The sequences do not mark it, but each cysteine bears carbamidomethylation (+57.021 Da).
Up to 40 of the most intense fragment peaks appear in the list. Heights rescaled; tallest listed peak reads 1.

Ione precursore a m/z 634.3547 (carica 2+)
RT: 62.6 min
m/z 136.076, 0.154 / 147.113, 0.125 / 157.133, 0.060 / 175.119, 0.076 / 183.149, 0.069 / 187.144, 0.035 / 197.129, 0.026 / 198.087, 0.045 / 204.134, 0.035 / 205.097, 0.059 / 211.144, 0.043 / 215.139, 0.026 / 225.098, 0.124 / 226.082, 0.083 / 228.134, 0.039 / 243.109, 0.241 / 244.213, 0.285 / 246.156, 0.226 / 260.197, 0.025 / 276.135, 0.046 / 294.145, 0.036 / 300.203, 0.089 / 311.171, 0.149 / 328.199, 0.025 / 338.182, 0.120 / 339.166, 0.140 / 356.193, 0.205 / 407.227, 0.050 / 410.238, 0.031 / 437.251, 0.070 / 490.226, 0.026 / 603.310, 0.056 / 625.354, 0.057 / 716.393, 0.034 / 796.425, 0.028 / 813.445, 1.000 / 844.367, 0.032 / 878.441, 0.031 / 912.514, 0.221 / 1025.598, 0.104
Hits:
#1 QNIVPIIEDAR, 99%
PTMs: none | Chemical formula: C55H94N16O18 | Theoretical neutral mass: 1266.6932 Da | Matched intensity: 71% | Bond coverage: 8 of 10 | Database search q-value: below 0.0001 | Protein match: rRNA 2'-O-methyltransferase fibrillarin (EHI_118840, C4LYN2) | Neutral mass: 1266.695 Da | Order taken from the database: Q1-N2, E8-D9
Peak identities: 175.119 is y(1)+ +R | 246.156 is y(2)+ +A | 490.226 is y(4)+ +ED | 603.310 is y(5)+ +I | 716.393 is y(6)+ +I | 813.445 is y(7)+ +P | 407.227 is y(7)++ | 912.514 is y(8)+ +V | 1025.598 is y(9)+ +I | 243.109 is b(2)+ +QN | 356.193 is b(3)+ +I | 796.425 is y(7)-NH3+ | 225.098 is b(2)-H2O+ | 226.082 is b(2)-NH3+ | 338.182 is b(3)-H2O+ | 339.166 is b(3)-NH3+ | 437.251 is b(4)-H2O+ | 328.199 is a(3)+ | 625.354 is parent-H2O++ | 183.149 is PI-CO internal | 197.129 is VP internal | 211.144 is PI internal | 228.134 is NI internal

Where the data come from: The sample is from Entamoeba histolytica HM-1:IMSS. Recorded for this sample: strain: HM-1:IMSS; material: trophozoites; genotype: empty vector (pEhEx-HA mock); treatment: DSP crosslinking; medium: BIS medium; extract: anti-HA co-immunoprecipitation eluate. Protease used: trypsin. Instrument: Orbitrap Fusion Lumos.